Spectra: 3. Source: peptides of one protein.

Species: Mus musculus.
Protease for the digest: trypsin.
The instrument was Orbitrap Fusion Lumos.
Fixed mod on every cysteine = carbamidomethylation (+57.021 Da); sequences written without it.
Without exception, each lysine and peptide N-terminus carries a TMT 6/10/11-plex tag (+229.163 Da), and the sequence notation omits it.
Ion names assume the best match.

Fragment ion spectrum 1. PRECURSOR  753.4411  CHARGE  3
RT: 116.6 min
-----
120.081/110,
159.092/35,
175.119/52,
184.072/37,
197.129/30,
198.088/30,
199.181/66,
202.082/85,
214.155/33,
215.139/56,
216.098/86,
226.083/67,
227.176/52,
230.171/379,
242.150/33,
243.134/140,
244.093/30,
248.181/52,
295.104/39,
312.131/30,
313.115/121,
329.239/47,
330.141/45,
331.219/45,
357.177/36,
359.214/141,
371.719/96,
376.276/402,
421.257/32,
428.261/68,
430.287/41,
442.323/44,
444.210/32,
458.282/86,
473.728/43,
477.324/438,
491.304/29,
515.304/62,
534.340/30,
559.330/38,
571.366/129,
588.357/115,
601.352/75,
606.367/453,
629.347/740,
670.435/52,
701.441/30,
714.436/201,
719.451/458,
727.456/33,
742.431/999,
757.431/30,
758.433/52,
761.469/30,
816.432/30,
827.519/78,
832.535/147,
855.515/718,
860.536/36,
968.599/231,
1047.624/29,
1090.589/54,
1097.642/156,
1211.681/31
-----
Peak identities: {"internal-NS-H2O": 184.072, "internal-SQ-H2O": 198.088, "internal-LL-CO": 199.181, "internal-NS": 202.082, "internal-QL-CO": 214.155, "internal-LE-CO": 215.139, "internal-SQ": 216.098, "internal-EN-H2O": 226.083, "internal-LL": 227.176, "tag ion": 230.171, "internal-QL": 242.150, "internal-LE": 243.134, "internal-EN": 244.093, "internal-NSQ-H2O": 312.131, "internal-NSQ": 330.141, "a1": 331.219, "internal-LEN": 357.177, "b1": 359.214, "y1": 376.276, "a2": 430.287, "internal-LENS": 444.210, "b2": 458.282, "y2": 477.324, "b3": 515.304, "y3-H2O": 588.357, "a4": 601.352, "y3": 606.367, "b4": 629.347, "y4-H2O": 701.441, "a5": 714.436, "y4": 719.451, "b5": 742.431, "a6": 827.519, "y5": 832.535, "b6": 855.515, "b7": 968.599, "y7": 1047.624, "b8": 1097.642, "b9": 1211.681}
Candidate peptides:
1) EVGNLLLENSQLLETK 99%

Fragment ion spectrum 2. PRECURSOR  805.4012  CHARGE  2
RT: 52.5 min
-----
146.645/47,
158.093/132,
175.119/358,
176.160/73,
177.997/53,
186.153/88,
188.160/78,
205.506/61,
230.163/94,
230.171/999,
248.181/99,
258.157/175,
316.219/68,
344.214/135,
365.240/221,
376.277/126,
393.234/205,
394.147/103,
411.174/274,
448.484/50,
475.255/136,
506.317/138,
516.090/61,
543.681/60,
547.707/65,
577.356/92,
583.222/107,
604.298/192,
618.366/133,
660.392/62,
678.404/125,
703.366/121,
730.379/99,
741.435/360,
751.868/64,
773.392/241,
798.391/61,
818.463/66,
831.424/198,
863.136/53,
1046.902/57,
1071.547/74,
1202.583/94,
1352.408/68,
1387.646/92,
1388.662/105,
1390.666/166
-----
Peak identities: {"y1-NH3": 158.093, "y1": 175.119, "tag ion": 230.171, "y2-CH4SO": 258.157, "a1": 316.219, "b1": 344.214, "b2": 475.255, "b3": 604.298, "b4": 703.366, "b5": 831.424, "y9-CH4SO": 1071.547, "y10-CH4SO": 1202.583}
Candidate peptides:
1) NMEVQVTQEM(ox)R 99%

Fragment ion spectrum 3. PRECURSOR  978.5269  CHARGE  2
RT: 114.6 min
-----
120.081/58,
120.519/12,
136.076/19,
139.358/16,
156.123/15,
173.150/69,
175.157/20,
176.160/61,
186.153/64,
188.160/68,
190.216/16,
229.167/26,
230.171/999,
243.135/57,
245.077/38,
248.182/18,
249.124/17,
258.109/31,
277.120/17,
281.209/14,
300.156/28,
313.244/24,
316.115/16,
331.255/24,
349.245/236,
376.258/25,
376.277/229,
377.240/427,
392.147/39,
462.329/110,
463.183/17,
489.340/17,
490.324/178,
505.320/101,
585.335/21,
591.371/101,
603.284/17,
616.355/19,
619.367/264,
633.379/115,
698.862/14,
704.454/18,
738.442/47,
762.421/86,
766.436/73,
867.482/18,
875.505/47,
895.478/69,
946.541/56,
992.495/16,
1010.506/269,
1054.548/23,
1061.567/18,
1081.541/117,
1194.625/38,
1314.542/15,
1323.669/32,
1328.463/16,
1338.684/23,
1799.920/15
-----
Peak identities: {"F immonium": 120.081, "tag ion": 230.171, "internal-IE": 243.135, "internal-ED": 245.077, "internal-EF-CO": 249.124, "internal-EQ": 258.109, "internal-EF": 277.120, "internal-DAL": 300.156, "internal-EDA": 316.115, "a1": 349.245, "y1": 376.277, "b1": 377.240, "internal-FED": 392.147, "a2": 462.329, "internal-FEDA": 463.183, "b2": 490.324, "y2": 505.320, "a3": 591.371, "y3-NH3": 616.355, "b3": 619.367, "y3": 633.379, "a4": 738.442, "y4": 762.421, "b4": 766.436, "a5": 867.482, "y5": 875.505, "b5": 895.478, "y6": 946.541, "b6-H2O": 992.495, "b6": 1010.506, "y7": 1061.567, "b7": 1081.541, "b8": 1194.625, "b9": 1323.669}
Candidate peptides:
1) FIEFEDALEQEK 99%

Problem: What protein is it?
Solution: C-Jun-amino-terminal kinase-interacting protein 3 (Mapk8ip3, Q9ESN9).

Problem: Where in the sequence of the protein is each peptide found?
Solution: FIEFEDALEQEK (108-119), NMEVQVTQEMR (317-327), EVGNLLLENSQLLETK (420-435).

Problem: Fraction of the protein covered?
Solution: Together they cover 39 out of 1337 residues (3%).